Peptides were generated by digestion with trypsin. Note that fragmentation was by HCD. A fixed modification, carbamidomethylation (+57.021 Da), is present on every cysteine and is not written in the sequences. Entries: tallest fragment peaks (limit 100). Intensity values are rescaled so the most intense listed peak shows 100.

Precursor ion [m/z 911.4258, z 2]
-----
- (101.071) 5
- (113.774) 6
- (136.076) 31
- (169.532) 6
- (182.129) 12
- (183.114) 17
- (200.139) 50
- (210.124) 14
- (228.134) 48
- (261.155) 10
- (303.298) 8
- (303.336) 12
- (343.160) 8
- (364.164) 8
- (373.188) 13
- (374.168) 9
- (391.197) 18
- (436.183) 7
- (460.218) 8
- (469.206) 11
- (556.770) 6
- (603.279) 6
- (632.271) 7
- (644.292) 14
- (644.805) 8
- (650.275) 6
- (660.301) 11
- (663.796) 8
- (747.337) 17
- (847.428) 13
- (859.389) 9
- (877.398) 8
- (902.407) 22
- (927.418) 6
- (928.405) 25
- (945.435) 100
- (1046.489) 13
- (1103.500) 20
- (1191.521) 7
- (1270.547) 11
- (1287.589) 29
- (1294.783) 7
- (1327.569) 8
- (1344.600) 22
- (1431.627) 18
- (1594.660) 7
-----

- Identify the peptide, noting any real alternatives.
  QVYSGPSGTPTSGNNNNK [0.99]

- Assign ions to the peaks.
  261.155 is y2 +NK, 603.279 is y5 +NNN, 660.301 is y6 +G, 747.337 is y7 +S, 945.435 is y9 +PT, 1046.489 is y10 +T, 1103.500 is y11 +G, 1287.589 is y13 +PS, 644.292 is y13++, 1344.600 is y14 +G, 1431.627 is y15 +S, 228.134 is b2 +QV, 391.197 is b3 +Y, 877.398 is b9, 927.418 is y9-H2O, 928.405 is y9-NH3, 1270.547 is y13-NH3, 1327.569 is y14-NH3, 663.796 is y14-H2O++, 210.124 is b2-H2O, 373.188 is b3-H2O, 374.168 is b3-NH3, 460.218 is b4-H2O, 859.389 is b9-H2O, 101.071 is a1, 200.139 is a2, 902.407 is precursor-H2O++, 343.160 is internal PSGT, 136.076 is immonium Y

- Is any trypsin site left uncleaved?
  No.

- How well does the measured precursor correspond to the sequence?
  We calculate m/z 911.4217, so the error is +4.5 ppm.

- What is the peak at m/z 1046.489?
  The signal at m/z 1046.489 is annotated y10: the last 10 residues (TPTSGNNNNK), charge 1+.

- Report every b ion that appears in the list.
  b2, b3 and b9.